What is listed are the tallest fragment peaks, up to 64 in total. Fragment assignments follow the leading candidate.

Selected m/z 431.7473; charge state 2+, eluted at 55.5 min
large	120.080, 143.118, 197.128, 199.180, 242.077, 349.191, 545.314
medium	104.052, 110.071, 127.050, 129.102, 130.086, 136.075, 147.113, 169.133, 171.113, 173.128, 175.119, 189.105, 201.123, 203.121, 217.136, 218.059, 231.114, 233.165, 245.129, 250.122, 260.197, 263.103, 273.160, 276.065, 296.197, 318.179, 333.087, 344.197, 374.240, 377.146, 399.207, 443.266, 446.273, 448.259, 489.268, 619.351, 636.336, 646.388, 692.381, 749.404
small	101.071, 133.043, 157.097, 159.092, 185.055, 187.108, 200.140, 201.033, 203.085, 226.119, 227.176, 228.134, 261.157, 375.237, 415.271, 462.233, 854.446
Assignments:
* 175.119 = y1
* 545.314 = y5
* 273.160 = y5^2
* 692.381 = y6
* 171.113 = b2
* 318.179 = b3
* 143.118 = a2
* 120.080 = imm(F)
First choice: GLFLEGAR 0.25; alternatively GLFIEGAR 0.25
Leucine and isoleucine cannot be told apart here.
Measured neutral mass: 861.480 Da

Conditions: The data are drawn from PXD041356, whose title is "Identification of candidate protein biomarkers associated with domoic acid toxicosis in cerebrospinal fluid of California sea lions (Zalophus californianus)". This sample is of Zalophus californianus origin. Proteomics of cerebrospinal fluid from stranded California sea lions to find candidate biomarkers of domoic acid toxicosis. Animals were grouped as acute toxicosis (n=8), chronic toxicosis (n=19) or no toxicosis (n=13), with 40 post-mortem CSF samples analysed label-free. Sample details: material: cerebrospinal fluid; setting: stranded animals in rehabilitation, collected post-mortem. Digestion was done with trypsin. Which instrument? Orbitrap Fusion Lumos.